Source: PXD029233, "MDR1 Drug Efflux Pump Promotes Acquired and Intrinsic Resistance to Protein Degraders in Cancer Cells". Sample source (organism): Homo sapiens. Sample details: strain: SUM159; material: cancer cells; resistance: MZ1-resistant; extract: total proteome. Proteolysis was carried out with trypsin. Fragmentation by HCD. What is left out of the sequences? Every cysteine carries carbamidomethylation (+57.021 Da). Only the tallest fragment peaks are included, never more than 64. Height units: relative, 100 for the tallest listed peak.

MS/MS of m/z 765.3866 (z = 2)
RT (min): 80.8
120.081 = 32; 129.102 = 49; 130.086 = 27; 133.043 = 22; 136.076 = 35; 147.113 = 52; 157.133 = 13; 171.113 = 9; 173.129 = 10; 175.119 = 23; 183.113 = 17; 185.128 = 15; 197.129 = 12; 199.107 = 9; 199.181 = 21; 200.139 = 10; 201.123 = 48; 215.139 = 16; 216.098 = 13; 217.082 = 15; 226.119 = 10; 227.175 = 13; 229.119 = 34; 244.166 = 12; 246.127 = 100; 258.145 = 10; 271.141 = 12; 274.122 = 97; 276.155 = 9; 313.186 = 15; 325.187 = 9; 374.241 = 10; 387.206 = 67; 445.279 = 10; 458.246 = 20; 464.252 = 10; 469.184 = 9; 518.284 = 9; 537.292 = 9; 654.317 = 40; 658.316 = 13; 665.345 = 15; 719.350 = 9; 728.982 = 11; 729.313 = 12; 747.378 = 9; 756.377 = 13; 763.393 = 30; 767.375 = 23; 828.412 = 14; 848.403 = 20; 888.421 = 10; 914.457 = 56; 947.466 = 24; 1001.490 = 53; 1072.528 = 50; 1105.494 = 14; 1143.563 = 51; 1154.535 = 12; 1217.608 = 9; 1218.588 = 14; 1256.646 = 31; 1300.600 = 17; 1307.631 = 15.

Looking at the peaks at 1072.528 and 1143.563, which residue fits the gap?
Measured gap 71.035 versus residue mass 71.037: a match to alanine (A).

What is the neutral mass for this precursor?
Mass (neutral) 1528.759 Da, computed as (m/z − 1.00728) × 2.

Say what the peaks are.
129.102 y1-H2O, 130.086 y1-NH3, 133.043 a1, 147.113 y1, 157.133 int(LA-CO), 171.113 int(GL), 185.128 int(LA), 199.181 int(LL-CO), 227.175 int(LL), 246.127 a2, 274.122 b2, 374.241 y4, 387.206 b3, 445.279 y5, 458.246 b4, 756.377 parent-H2O++, 914.457 y9, 1001.490 y10, 1072.528 y11, 1143.563 y12, 1256.646 y13

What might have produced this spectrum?
CLLAASPENEAGGLK
Chance of being right: 99%

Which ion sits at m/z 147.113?
Ion: y1. m/z: 147.113. Corresponds to the last residue (K), charge 1+.

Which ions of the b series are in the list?
b2, b3 and b4.

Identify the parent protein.
RNA-binding protein 28 (RBM28, Q9NW13), residues 392 to 406.